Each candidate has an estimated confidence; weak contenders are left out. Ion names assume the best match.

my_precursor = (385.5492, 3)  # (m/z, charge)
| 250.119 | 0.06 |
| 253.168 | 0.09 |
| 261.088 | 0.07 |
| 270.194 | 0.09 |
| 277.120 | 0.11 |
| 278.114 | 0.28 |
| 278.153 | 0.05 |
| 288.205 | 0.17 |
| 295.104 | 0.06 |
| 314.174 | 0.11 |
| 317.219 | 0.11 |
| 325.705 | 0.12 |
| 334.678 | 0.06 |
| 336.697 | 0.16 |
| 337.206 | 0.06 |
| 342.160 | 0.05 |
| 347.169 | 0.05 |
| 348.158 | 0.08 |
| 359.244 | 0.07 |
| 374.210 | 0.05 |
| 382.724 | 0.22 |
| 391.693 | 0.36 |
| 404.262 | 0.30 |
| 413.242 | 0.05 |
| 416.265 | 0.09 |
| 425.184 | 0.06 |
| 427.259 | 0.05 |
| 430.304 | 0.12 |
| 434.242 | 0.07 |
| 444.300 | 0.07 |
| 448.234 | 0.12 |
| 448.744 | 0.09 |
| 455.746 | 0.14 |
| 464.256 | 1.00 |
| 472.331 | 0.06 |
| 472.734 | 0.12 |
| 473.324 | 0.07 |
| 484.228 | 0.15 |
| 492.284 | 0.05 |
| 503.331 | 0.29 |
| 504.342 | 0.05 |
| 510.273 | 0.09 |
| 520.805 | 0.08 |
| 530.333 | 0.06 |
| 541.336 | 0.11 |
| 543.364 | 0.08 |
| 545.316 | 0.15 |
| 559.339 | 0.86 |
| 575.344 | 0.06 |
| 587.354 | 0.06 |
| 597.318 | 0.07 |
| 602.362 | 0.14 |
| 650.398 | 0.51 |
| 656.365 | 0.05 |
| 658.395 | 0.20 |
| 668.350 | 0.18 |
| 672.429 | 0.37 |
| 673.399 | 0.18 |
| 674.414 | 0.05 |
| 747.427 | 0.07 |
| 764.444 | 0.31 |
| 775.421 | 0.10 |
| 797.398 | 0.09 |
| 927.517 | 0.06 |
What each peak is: 464.256 [y7++], 650.398 [y5], 764.444 [y6], 404.262 [y3], 503.331 [y4], 382.724 [y6++], 455.746 [y7-NH3++], 325.705 [y5++], 520.805 [y8++], 425.184 [int. YNF], 927.517 [y7], 374.210 [y6-NH3++]
Possible peptides:
* GGIYNFVTKR, probability 99%
Precursor mass error: +1.2 ppm | Share of listed intensity explained: 34% | Bond coverage: 6 of 9 | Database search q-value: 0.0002 | From protein: FeS assembly protein SufB (sufB, Q1DD60) | Organism: Myxococcus xanthus | Measured neutral mass: 1153.626 Da | Residues the ladder does not order: T8-R10

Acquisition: Sample organism: Myxococcus xanthus DK 1622. Sample details: strain: DK1622 background; material: cells. Protease: trypsin. How were the spectra acquired? On Orbitrap Exploris 480, using HCD.